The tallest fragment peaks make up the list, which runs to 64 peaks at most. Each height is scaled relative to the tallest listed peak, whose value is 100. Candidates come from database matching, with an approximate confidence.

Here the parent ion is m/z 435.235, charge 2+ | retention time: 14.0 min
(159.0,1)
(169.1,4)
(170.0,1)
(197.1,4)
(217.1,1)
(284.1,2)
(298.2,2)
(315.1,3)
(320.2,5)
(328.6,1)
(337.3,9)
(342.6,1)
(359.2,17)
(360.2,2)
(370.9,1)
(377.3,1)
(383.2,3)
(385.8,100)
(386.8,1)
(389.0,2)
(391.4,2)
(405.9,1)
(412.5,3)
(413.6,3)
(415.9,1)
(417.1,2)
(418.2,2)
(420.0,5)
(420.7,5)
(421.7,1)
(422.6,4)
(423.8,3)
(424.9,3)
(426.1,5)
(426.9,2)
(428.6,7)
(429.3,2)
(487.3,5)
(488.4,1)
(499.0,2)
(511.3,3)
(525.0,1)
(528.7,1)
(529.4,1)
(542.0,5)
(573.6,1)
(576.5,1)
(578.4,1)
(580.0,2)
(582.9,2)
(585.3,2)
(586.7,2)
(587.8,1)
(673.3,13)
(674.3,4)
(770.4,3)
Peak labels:
| m/z | ion |
|---|---|
| 385.8 | y6^2+ |
| 359.2 | y3 |
| 673.3 | y5 |
| 337.3 | y5^2+ |
| 487.3 | y4 |
| 674.3 | y5 M+1 |
| 197.1 | b2 |
| 169.1 | a2 |
| 511.3 | b4 |
| 770.4 | y6 |
| 383.2 | b3 |
| 360.2 | y3 M+1 |
| 488.4 | y4 M+1 |
Assignment: VPWQPSR (confidence 0.99)
Molecular formula: C40H60N12O10 | Calculated monoisotopic mass: 868.4555 Da | Share of listed intensity explained: 63% | Bond coverage: 4 of 6 | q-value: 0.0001 | Source protein: Uncharacterized protein (Tb09.160.4750, Q38ET1) | Residues: 30-36 | Species: Trypanosoma brucei

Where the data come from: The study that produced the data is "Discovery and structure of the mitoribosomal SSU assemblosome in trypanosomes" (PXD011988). Sample organism: Trypanosoma brucei brucei TREU927. Sample details: strain: TREU927; material: affinity-purified mitoribosomal small subunit assembly intermediate. The enzyme used for digestion was trypsin. Analysis was carried out on LTQ Orbitrap Elite. Fragment tolerance: 0.5 m/z.